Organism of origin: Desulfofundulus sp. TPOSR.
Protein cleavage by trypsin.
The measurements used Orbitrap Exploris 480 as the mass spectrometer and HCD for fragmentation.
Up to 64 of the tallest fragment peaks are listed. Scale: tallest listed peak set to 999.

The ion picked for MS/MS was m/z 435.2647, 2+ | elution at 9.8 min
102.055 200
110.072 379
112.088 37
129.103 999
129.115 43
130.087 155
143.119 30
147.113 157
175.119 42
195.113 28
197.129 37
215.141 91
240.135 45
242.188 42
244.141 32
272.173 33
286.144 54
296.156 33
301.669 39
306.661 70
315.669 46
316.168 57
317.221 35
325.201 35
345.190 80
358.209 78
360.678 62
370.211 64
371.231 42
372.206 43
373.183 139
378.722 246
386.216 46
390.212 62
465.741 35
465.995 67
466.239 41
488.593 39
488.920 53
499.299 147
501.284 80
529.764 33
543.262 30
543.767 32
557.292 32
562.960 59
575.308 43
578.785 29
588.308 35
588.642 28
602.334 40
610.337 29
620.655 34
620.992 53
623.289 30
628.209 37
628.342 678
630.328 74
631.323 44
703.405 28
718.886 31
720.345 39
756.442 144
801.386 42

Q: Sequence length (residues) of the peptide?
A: Its length is 7 residues.

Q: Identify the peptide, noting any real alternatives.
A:
1. LKEINPR, firm, 99%

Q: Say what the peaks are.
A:
  175.12 y1
  272.17 y2
  386.22 y3
  499.30 y4
  628.34 y5
  756.44 y6
  378.72 y6^2
  242.19 b2
  371.23 b3
  610.34 y5-18
  370.21 y6-17^2
  102.06 imm. E
  112.09 imm. R-17
  129.12 imm. R

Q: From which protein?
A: Formyl-CoA transferase (SAMN02745219_02373, A0A1M6IN51, Desulfofundulus thermosubterraneus), residues 111 to 117.